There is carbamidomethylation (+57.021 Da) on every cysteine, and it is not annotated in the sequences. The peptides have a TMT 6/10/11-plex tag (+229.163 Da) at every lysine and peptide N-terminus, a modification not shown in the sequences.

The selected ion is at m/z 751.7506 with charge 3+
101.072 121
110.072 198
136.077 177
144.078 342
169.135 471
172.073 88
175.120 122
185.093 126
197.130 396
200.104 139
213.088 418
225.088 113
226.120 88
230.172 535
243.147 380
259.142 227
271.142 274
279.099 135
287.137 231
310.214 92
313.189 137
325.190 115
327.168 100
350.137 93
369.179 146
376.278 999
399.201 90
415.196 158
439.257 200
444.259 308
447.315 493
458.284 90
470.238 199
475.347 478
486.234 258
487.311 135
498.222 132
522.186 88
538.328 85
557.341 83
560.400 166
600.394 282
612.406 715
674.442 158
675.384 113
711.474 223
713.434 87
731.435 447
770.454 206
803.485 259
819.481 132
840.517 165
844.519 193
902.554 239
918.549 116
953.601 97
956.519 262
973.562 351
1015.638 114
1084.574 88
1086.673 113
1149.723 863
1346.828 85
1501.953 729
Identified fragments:
101.072  imm Q
175.120  y1
230.172  whole tag
259.142  y2-NH3
444.259  y4
487.311  b3
557.341  y5
600.394  b4
713.434  y7
731.435  b5
770.454  y8
844.519  b6
956.519  y10
973.562  b7
1084.574  y11
Peptide matches:
1. TVGIMLEPVQGEGGVIPATR | 99%
Calculated monoisotopic mass: 2252.2401 Da
Mass error: -4.5 ppm
Intensity explained: 23%
Bond coverage: 12 of 19
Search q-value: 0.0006
Protein: Acetylornithine aminotransferase (argD, Q0K7C1)

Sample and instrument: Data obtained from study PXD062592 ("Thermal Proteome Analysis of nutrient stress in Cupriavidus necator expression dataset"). Source organism: Cupriavidus necator H16. Experimental condition: strain: H16; material: cells. The sample was digested using trypsin. Data acquired on Q Exactive. The peak lists were processed by MaxQuant, which moves fragments of known charge to their 1+ m/z.